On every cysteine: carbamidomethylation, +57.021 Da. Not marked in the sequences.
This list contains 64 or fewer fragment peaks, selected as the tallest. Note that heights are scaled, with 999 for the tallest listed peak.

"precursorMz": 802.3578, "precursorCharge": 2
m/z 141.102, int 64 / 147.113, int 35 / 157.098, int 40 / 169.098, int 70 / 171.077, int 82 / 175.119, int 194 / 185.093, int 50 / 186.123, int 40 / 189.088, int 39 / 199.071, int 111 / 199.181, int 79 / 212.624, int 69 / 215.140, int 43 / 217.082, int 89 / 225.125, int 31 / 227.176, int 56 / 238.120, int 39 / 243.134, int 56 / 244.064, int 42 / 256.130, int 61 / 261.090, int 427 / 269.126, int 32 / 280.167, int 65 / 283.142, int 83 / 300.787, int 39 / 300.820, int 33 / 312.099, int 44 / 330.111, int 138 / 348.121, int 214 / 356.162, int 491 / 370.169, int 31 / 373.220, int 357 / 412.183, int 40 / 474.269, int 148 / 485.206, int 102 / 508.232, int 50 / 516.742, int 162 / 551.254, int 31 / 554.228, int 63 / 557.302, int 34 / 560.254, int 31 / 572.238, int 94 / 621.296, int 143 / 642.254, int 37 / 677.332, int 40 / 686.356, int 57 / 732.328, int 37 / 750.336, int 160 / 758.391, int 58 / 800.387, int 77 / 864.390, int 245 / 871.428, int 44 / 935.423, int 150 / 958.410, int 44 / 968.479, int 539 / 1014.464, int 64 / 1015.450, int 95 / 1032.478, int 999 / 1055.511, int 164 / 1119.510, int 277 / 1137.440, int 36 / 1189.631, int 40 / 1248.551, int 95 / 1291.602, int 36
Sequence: [Gln->pyro-Glu]-QLMESPANEM[Oxidation]TPTR
Confidence: 99%
Modifications: cyclisation to pyroglutamate on the N-terminus and oxidation on M10 | Chemical formula: C65H106N18O25S2 | Error: -0.5 ppm | Matched intensity: 84% | Backbone bonds with an ion: 10 of 13 | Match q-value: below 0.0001 | Protein match: Cytosol aminopeptidase (Lap3, Q68FS4) | Organism: Rattus norvegicus | Measured neutral mass: 1602.701 Da | Residues whose order the peaks leave open: Q1-L2, N8-E9, P12-T13
Assignments:
m/z 141.102, int 64 "int(PA-CO)" / 147.113, int 35 "n/a" / 157.098, int 40 "int(SP-CO)" / 169.098, int 70 "int(PA)" / 171.077, int 82 "n/a" / 175.119, int 194 "y1" / 185.093, int 50 "int(SP)" / 186.123, int 40 "n/a" / 189.088, int 39 "int(ES-CO)" / 199.071, int 111 "int(ES-H2O)" / 199.181, int 79 "n/a" / 212.624, int 69 "n/a" / 215.140, int 43 "n/a" / 217.082, int 89 "int(ES)" / 225.125, int 31 "b2" / 227.176, int 56 "n/a" / 238.120, int 39 "int(SPA-H2O)" / 243.134, int 56 "n/a" / 244.064, int 42 "n/a" / 256.130, int 61 "int(SPA)" / 261.090, int 427 "int(ME)" / 269.126, int 32 "n/a" / 280.167, int 65 "n/a" / 283.142, int 83 "int(PAN)" / 300.787, int 39 "n/a" / 300.820, int 33 "n/a" / 312.099, int 44 "n/a" / 330.111, int 138 "int(MES-H2O)" / 348.121, int 214 "int(MES)" / 356.162, int 491 "b3" / 370.169, int 31 "int(SPAN)" / 373.220, int 357 "y3" / 412.183, int 40 "int(PANE)" / 474.269, int 148 "y4" / 485.206, int 102 "b4" / 508.232, int 50 "y9-NH3²⁺" / 516.742, int 162 "y9²⁺" / 551.254, int 31 "y10-H2O²⁺" / 554.228, int 63 "b5-H2O" / 557.302, int 34 "y5-CH4SO" / 560.254, int 31 "y10²⁺" / 572.238, int 94 "b5" / 621.296, int 143 "y5" / 642.254, int 37 "n/a" / 677.332, int 40 "n/a" / 686.356, int 57 "n/a" / 732.328, int 37 "y6-H2O" / 750.336, int 160 "n/a" / 758.391, int 58 "n/a" / 800.387, int 77 "y7-CH4SO" / 864.390, int 245 "y7" / 871.428, int 44 "y8-CH4SO" / 935.423, int 150 "y8" / 958.410, int 44 "n/a" / 968.479, int 539 "y9-CH4SO" / 1014.464, int 64 "y9-H2O" / 1015.450, int 95 "y9-NH3" / 1032.478, int 999 "y9" / 1055.511, int 164 "y10-CH4SO" / 1119.510, int 277 "y10" / 1137.440, int 36 "n/a" / 1189.631, int 40 "n/a" / 1248.551, int 95 "y11" / 1291.602, int 36 "n/a"

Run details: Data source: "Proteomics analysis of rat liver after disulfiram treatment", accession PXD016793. The origin of the sample is Rattus norvegicus. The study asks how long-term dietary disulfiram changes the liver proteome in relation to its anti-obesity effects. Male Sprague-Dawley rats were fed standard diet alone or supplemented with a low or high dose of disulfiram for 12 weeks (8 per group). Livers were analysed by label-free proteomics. Conditions of this sample: strain: Sprague-Dawley; material: liver; treatment: disulfiram; dose: 100 mg/kg body weight; medium: standard diet; time: 12 weeks. Digestion enzyme: trypsin. Measured on Q Exactive (HCD).